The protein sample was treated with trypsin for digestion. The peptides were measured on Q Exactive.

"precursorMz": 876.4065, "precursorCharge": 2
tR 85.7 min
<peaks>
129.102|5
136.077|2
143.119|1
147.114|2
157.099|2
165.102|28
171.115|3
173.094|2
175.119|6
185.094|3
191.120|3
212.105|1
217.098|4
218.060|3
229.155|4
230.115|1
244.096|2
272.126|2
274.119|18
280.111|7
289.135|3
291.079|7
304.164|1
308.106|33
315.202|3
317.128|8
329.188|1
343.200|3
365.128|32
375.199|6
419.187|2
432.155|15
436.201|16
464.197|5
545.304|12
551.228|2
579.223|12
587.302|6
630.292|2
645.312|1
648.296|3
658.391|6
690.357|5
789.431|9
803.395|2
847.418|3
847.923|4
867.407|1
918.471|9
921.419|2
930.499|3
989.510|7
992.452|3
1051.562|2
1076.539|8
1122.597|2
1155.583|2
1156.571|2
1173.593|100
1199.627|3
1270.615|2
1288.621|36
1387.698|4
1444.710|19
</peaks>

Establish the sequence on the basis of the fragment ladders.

The 2+ precursor at m/z 876.4065 corresponds to a neutral mass of 1750.798 Da.

The y series is read from the C-terminus and starts from water plus a proton (19.018):
y1 175.119: +156.101 = R
y2 304.164: +129.045 = E
y3 375.199: +71.035 = A
y5 545.304: +170.105 = maybe A + V, or G + L/I; order not shown
y6 658.391: +113.087 = L/I
y7 789.431: +131.040 = M
y8 918.471: +129.040 = E
y9 989.510: +71.039 = A
y10 1076.539: +87.029 = S
y11 1173.593: +97.054 = P
y12 1288.621: +115.028 = D
y13 1387.698: +99.077 = V
y14 1444.710: +57.012 = G
MH+ - last y ion: 307.10 = maybe C(+57.02) + F; order not shown

b ions, from the N-terminus, starting at a proton (1.007):
b2 308.106: +307.099 = maybe C(+57.02) + F; order not shown
b3 365.128: +57.022 = G
b4 464.197: +99.069 = V
b5 579.223: +115.026 = D

Reading, N- to C-terminus: {307.099}GVDPSAEML{170.105}AER (unresolved stretches are given as masses). Any L could be I.

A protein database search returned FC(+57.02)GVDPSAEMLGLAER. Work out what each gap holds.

FC(+57.02) weighs 307.099, for the gap of 307.099.
GL weighs 170.106, for the gap of 170.105.
Peptide mass: 1750.802 Da (calculated).

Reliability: 99%
Assignments:
- y11, 1173.593
- y12, 1288.621
- b2, 308.106
- b3, 365.128
- y14, 1444.710
- a4, 436.201
- int(C(+57.02)GVD), 432.155
- y5, 545.304
- b5, 579.223
- y8, 918.471
- y7, 789.431
- y10, 1076.539
- int(C(+57.02)GV), 317.128
- y9, 989.510
- a2, 280.111
- y3, 375.199
- y1, 175.119
- y6, 658.391
- y11^2, 587.302
- int(GV-CO), 129.102
- b4, 464.197
- y13, 1387.698
- int(C(+57.02)G), 218.060
- int(PS), 185.094
- int(LG), 171.115
- int(GV), 157.099
- y11-NH3, 1156.571
- int(GVD), 272.126
- a5, 551.228
- y11-H2O, 1155.583
- y12-H2O, 1270.615
- int(LG-CO), 143.119
- p-H2O^2, 867.407
- y2, 304.164